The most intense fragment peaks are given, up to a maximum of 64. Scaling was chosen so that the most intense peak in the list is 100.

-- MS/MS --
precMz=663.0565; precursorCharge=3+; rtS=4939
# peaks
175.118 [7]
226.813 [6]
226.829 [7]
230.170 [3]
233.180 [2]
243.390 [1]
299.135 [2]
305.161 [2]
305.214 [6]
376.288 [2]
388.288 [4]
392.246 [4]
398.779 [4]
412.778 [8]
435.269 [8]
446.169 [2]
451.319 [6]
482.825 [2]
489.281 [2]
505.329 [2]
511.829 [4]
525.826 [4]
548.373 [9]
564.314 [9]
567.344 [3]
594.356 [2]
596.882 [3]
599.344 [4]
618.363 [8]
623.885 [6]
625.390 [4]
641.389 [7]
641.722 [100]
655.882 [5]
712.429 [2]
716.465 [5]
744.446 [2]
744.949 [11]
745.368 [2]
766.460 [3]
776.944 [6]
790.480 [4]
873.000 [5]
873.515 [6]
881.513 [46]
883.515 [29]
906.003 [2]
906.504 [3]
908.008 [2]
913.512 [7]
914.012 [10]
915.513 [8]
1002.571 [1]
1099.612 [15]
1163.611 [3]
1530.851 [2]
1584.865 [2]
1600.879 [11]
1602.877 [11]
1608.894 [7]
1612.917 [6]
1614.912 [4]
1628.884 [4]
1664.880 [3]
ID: [TMTpro]-SK[TMTpro]PEM[Oxidation]LIELFR
Match confidence: fairly high
Calculated monoisotopic mass: 1986.1469 Da
Precursor mass error: +0.4 ppm
Explained intensity: 41%
Bonds covered: 8 of 10
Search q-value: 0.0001
Observed mass: 1986.148 Da
Residues the ladder does not order: P3-E4, L9-F10
Fragment matches: precursor-CH4SO³⁺ 641.722, y9-CH4SO 1099.612, y4 564.314, b2²⁺ 412.778, y3 435.269, y1 175.118, y7-CH4SO 873.515, b8²⁺ 776.944, tag ion 305.214, b6²⁺ 655.882, b5²⁺ 599.344, y6 790.480, b4²⁺ 525.826, b1 392.246, y9 1163.611, y2-NH3 305.161, b7²⁺ 712.429

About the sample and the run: Protein digestion was performed with trypsin. Spectrometer: Orbitrap Fusion Lumos.